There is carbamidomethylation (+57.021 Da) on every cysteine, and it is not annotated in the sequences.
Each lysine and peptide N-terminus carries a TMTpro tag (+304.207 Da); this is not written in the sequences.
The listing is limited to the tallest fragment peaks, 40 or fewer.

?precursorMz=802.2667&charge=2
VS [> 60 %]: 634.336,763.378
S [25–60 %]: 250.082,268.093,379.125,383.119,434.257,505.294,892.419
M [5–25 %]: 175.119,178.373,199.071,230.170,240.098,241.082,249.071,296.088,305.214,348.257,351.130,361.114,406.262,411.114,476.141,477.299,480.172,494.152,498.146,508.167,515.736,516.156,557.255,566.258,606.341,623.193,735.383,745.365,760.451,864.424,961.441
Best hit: EAEEES[Phospho]S[Phospho]EDD, confident
PTMs: phosphorylation on S6 and phosphorylation on S7
Error: +0.3 ppm
Explained intensity: 55%
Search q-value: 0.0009
Protein match: Translation initiation factor eIF2B subunit epsilon (Eif2b5, Q8CHW4)
Species: Mus musculus
Neutral mass: 1602.519 Da
Fragment matches: y2 = 249.071, intact tag = 305.214, a1 = 406.262, b1 = 434.257, a2 = 477.299, b2 = 505.294, a3 = 606.341, b3 = 634.336, a4 = 735.383, b4-H2O = 745.365, b4 = 763.378, a5 = 864.424, b5 = 892.419, b6-H3PO4 = 961.441

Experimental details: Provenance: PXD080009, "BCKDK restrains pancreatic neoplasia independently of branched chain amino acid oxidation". Species of origin: Mus musculus. Recorded for this sample: material: pancreas tissue; extract: phosphopeptide enrichment (Fe-NTA). Digested with trypsin. The spectra come from Orbitrap Fusion Lumos, and fragmentation was by HCD.